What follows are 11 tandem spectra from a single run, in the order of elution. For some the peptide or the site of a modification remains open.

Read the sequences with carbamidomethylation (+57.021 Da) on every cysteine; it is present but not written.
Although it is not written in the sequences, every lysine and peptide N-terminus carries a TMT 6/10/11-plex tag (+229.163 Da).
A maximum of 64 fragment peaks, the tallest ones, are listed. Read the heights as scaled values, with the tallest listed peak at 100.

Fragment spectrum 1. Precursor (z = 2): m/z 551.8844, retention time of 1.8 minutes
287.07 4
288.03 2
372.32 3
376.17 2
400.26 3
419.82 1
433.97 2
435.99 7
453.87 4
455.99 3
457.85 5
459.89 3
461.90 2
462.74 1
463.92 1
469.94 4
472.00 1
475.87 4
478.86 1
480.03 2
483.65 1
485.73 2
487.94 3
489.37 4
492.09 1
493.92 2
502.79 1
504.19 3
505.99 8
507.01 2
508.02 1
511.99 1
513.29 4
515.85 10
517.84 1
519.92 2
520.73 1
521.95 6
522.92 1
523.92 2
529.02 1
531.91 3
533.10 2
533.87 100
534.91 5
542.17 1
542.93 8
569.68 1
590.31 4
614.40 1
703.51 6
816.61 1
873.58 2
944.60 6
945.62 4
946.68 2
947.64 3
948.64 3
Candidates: none found

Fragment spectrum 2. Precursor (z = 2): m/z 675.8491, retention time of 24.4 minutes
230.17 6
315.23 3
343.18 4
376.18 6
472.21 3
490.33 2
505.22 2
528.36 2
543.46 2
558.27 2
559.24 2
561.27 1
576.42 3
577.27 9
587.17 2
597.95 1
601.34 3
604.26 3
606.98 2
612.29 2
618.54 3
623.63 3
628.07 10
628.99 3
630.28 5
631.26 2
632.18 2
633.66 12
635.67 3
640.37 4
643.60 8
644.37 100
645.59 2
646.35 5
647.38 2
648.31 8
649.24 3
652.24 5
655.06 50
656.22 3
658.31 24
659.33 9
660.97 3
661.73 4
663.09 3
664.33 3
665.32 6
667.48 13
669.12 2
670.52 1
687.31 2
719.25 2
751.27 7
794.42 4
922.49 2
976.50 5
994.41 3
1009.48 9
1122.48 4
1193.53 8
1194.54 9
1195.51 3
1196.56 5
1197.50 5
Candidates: unknown

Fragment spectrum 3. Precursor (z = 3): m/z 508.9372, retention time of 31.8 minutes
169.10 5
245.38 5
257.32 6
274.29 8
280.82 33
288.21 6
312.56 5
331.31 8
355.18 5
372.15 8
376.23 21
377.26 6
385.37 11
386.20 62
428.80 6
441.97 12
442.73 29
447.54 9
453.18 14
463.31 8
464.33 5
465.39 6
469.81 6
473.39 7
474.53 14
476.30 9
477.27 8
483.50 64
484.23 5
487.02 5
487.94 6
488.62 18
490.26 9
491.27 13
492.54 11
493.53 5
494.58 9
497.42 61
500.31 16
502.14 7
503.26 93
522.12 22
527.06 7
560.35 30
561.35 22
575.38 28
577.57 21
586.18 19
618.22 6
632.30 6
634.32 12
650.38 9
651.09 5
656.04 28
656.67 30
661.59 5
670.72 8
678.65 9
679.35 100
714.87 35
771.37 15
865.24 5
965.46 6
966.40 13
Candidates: no peptide assigned

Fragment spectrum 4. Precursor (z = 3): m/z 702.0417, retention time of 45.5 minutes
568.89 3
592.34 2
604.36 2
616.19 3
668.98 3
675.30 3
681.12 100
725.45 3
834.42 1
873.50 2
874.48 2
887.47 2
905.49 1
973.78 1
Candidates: no peptide assigned

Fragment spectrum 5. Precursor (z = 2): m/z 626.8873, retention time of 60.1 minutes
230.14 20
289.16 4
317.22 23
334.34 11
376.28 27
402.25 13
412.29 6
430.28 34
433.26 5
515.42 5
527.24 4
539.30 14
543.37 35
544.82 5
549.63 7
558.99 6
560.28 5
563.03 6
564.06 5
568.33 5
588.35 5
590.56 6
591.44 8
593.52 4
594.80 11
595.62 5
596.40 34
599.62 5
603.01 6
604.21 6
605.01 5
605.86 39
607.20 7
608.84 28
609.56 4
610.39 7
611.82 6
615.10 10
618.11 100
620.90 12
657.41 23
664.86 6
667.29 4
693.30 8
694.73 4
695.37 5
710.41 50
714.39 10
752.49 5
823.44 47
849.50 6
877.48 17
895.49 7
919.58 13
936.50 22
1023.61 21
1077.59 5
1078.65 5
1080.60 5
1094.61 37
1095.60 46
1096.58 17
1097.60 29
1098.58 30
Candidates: {"LSINGYK": "very low", "LISNGYK": "very low"}
The order of two neighbouring residues is in doubt.
Marked peaks (top candidate): 376.28 is y1 | 402.25 is a2 | 430.28 is b2 | 515.42 is a3 | 539.30 is y2 | 543.37 is b3 | 596.40 is y3 | 618.11 is p-18(2+) | 657.41 is b4 | 693.30 is y4-17 | 710.41 is y4 | 714.39 is b5 | 823.44 is y5 | 849.50 is a6 | 877.48 is b6

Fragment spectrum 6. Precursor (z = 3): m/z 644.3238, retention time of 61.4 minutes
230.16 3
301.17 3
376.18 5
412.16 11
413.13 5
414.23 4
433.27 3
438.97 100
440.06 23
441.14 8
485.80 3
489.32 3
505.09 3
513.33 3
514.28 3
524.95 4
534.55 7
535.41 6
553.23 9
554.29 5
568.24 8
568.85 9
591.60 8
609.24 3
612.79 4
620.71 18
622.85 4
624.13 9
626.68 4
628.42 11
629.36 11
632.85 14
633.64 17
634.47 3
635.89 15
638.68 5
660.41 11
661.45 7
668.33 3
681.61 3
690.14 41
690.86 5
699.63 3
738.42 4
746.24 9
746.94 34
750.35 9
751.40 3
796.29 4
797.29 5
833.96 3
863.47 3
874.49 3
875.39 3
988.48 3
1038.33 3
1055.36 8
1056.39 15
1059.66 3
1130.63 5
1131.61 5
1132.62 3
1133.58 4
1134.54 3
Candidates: no reliable match

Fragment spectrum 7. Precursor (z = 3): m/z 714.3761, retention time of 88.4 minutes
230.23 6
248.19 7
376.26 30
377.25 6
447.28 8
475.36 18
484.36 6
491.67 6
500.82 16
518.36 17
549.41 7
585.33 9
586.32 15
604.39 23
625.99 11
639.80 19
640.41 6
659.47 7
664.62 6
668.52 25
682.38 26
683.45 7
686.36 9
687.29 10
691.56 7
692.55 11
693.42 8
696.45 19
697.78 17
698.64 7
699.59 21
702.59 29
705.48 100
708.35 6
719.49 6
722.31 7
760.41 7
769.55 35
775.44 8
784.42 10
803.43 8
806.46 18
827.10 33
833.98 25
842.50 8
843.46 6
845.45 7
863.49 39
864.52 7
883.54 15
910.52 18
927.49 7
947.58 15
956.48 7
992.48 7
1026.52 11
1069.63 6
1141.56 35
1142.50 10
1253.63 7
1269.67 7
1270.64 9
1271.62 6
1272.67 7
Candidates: unidentified

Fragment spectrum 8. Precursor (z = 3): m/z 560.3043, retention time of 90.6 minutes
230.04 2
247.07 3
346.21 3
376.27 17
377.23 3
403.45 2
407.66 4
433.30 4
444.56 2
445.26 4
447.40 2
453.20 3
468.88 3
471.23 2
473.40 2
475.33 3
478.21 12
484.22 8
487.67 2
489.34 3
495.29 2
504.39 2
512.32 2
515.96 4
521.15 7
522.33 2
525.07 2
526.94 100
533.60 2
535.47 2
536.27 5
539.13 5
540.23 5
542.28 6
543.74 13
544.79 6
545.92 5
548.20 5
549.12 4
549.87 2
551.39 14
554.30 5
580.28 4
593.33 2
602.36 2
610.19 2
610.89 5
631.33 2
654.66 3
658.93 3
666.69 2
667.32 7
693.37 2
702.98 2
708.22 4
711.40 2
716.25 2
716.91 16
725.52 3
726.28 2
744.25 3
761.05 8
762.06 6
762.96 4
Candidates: unidentified

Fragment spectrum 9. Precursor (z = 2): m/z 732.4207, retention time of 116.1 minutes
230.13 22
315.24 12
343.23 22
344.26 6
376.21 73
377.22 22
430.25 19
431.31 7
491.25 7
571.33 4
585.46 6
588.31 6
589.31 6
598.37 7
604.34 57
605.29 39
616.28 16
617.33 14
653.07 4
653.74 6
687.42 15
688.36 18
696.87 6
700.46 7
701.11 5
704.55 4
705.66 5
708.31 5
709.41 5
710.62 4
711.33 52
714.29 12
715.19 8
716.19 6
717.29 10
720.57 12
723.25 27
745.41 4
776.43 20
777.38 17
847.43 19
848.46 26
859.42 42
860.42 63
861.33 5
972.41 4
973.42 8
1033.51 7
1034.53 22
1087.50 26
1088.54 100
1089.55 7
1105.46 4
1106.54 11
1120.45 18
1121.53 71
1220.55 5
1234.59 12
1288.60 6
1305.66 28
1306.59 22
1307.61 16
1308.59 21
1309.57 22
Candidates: unassigned

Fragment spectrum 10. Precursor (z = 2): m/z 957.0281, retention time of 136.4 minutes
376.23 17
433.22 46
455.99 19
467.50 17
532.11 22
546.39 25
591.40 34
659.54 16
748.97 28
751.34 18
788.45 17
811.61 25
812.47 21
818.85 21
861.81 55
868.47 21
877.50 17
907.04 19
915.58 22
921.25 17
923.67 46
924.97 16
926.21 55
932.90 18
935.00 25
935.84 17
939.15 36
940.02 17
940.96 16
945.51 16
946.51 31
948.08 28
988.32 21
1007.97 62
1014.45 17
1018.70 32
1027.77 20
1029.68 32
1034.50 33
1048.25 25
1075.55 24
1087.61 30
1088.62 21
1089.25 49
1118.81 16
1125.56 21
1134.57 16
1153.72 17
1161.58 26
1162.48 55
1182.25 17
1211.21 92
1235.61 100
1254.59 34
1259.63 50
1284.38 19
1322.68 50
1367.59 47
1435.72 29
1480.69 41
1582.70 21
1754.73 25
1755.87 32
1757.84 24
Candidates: not identified

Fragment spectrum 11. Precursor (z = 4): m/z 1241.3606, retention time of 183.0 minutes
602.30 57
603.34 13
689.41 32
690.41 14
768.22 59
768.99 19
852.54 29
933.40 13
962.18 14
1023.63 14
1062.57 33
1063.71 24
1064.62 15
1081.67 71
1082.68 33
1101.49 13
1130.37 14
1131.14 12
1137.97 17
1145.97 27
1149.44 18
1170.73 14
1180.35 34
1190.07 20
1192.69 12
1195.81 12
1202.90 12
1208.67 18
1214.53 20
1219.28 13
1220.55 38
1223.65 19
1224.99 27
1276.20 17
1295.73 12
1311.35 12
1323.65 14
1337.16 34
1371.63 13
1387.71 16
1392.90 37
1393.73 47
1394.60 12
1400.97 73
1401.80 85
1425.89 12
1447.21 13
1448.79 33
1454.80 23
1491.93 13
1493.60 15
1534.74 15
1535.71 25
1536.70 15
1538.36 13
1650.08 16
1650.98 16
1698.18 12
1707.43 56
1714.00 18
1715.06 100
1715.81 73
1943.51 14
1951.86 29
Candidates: unassigned

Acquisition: Sample origin: Homo sapiens. Conditions of this sample: run type: fraction series; strain: Jurkat; material: cells; health: T-cell acute lymphoblastic leukemia cell line; time: 4 hours; tmt channels: vehicle (DMSO) x3, ALV1 1 µM, ALV2 1 µM; fraction: 5. Protein digestion was performed with trypsin. Acquisition details: instrument Orbitrap Fusion Lumos, fragmentation CID. MS2 resolution: low (0.5 m/z tolerance).